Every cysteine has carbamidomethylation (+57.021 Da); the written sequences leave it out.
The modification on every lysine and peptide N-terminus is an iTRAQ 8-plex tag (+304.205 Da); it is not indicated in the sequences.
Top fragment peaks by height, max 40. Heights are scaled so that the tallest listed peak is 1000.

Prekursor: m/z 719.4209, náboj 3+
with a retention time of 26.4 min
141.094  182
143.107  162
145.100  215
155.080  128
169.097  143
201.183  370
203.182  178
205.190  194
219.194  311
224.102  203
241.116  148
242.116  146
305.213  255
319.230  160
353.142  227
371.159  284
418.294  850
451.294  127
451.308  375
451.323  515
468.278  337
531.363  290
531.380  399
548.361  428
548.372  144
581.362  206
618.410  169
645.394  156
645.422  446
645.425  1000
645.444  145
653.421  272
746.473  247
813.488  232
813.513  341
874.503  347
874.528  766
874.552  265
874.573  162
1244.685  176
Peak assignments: 451.323: y1, 548.372: y2, 645.422: y3, 813.513: y5, 418.294: b1, 531.380: b2, 618.410: b3, 746.473: b4, 874.528: b5, 1244.685: b9, 371.159: PGSE internal, 305.213: whole tag
Rank 1: LLSQQPGSEVPAPPK
Probability correct: 99%
Modified residues: only the fixed ones | Formula: C83[13C]14H162N24[15N]2O28 | Monoisotopic mass: 2155.2462 Da | Error: -2.5 ppm | Protein match: Valine--tRNA ligase (VARS1, A0ABI7Y7N7) | Residues: 215-229 | Organism: Felis catus

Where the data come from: The sample originates from Felis catus. Sample details: time: 7 days post-infection. The proteins had been digested by trypsin. Data were collected on TripleTOF 5600.